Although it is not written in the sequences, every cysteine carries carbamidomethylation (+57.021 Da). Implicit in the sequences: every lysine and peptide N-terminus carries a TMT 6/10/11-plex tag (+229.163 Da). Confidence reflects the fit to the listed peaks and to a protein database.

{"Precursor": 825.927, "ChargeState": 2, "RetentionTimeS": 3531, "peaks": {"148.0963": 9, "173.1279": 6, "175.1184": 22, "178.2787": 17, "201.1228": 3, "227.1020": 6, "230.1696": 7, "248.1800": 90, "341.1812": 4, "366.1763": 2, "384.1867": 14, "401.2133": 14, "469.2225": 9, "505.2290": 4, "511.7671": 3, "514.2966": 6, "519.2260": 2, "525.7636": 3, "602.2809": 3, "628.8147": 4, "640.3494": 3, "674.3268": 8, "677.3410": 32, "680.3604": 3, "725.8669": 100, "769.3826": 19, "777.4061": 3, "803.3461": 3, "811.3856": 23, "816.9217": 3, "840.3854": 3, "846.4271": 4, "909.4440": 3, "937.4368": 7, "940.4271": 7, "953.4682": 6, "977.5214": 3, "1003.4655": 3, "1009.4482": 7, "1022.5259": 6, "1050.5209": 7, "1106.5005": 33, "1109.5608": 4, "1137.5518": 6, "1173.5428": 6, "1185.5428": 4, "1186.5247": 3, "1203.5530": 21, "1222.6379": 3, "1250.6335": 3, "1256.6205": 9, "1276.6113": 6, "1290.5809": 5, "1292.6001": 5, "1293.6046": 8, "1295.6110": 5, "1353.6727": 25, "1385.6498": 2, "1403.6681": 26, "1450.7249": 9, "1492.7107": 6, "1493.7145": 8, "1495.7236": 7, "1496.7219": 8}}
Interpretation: LSPPSEHCIPER
Conf.: very high
Modifications: only the fixed ones
Matched intensity: 28%
Protein: Prothrombin (F2, A0A8C0SEK6)
Protein positions: 206-217
Cleavage: one end was not made by the enzyme
Peaks accounted for: 175.1184 [y1], 230.1696 [cleaved tag], 384.1867 [y3-NH3], 401.2133 [y3], 505.2290 [y8-H2O++], 514.2966 [y4], 602.2809 [y10-H2O++], 674.3268 [y5], 811.3856 [y6], 816.9217 [p-H2O++], 940.4271 [y7], 977.5214 [b7], 1009.4482 [y8-H2O], 1106.5005 [y9-H2O], 1109.5608 [a8], 1137.5518 [b8], 1203.5530 [y10-H2O], 1222.6379 [a9], 1250.6335 [b9], 1290.5809 [y11-H2O]

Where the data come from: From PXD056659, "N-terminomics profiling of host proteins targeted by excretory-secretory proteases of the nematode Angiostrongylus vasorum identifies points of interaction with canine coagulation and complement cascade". Species listed for the study: Canis lupus familiaris and Angiostrongylus vasorum. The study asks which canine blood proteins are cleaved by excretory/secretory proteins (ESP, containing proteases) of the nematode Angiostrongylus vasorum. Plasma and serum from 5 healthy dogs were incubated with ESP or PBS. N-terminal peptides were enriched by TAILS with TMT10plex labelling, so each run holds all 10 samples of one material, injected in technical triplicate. Recorded for this sample: material: serum; health: healthy; tmt channels: Angiostrongylus vasorum ESP-treated and PBS control, 5 dogs each; extract: post-polymer N-terminal peptides (TAILS). The enzyme used for digestion was trypsin. Peptides were fragmented with HCD and the spectra were recorded on Orbitrap Fusion Lumos.